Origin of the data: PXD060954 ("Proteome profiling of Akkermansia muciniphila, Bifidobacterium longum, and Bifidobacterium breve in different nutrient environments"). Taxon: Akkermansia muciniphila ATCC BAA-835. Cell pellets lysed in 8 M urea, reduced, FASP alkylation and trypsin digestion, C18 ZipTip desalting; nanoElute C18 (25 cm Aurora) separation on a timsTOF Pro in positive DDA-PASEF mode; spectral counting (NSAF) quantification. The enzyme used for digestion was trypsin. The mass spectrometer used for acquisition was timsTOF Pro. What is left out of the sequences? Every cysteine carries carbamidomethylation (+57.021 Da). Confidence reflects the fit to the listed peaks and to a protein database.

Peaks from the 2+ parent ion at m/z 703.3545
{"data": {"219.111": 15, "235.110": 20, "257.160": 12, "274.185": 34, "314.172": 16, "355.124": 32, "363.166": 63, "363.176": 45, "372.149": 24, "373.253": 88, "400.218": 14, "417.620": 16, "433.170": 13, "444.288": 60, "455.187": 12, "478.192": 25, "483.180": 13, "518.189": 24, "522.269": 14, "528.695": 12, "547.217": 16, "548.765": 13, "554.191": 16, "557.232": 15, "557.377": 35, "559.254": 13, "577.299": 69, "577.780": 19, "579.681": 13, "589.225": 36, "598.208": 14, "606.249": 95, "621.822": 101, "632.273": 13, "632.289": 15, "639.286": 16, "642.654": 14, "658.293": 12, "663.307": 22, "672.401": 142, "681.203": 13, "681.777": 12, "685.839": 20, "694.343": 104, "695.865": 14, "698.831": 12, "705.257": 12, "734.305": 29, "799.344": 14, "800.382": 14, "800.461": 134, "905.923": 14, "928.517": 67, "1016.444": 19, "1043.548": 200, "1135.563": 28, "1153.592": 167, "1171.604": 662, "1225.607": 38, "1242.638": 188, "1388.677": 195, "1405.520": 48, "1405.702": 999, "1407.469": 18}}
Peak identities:
* 274.185 = y2
* 373.253 = y3
* 444.288 = y4
* 557.377 = y5
* 672.401 = y6
* 800.461 = y7
* 928.517 = y8
* 1043.548 = y9
* 522.269 = y9 2+
* 1171.604 = y10
* 1242.638 = y11
* 621.822 = y11 2+
* 235.110 = b2
* 363.166 = b3
* 478.192 = b4
* 606.249 = b5
* 734.305 = b6
* 257.160 = y2-NH3
* 1153.592 = y10-H2O
* 577.299 = y10-H2O 2+
* 1225.607 = y11-NH3
* 589.225 = b5-NH3
* 694.343 = parent-H2O 2+
* 1405.702 = parent
* 372.149 = int(QN(+0.98)Q)
Proposed peptide: YAQN(+0.98)QQDLAVVR
Conf.: 99%
PTMs: deamidation on N4
Chemical formula: C60H96N18O21
Calculated monoisotopic mass: 1404.6997 Da
Error: -3.8 ppm
Matched intensity: 80%
Bonds covered: 10 of 11
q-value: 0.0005
Source protein: Tetratricopeptide repeat protein (Amuc_1443, B2UKZ2)
Position in protein: 237-248
Taxon: Akkermansia muciniphila